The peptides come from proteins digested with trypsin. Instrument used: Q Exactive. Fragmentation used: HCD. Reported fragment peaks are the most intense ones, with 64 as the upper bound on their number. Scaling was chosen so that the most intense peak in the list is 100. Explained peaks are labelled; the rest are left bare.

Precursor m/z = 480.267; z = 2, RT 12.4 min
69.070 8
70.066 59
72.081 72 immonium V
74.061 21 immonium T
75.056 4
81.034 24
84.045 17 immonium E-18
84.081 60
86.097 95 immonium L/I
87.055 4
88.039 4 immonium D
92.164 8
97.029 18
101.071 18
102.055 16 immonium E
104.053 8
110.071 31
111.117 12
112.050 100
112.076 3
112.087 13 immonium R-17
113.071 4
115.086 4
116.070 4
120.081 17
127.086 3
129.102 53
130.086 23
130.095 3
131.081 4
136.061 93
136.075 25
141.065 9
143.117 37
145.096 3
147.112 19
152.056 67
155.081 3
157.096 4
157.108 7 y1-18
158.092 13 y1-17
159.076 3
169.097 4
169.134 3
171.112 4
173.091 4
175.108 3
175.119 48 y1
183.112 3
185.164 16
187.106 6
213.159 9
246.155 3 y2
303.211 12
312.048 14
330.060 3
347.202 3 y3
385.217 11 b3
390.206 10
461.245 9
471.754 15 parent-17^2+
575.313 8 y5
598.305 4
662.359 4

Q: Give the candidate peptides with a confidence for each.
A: RIDVETAR
Certainty: 85%
Next best: something unlisted (prob. 15%)

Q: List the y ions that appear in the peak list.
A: y1, y2, y3 and y5.

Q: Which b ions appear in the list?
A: b3.

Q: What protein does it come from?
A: Coenzyme A biosynthesis bifunctional protein CoaBC (coaBC, A0A0H3CEG5), residues 248 to 255.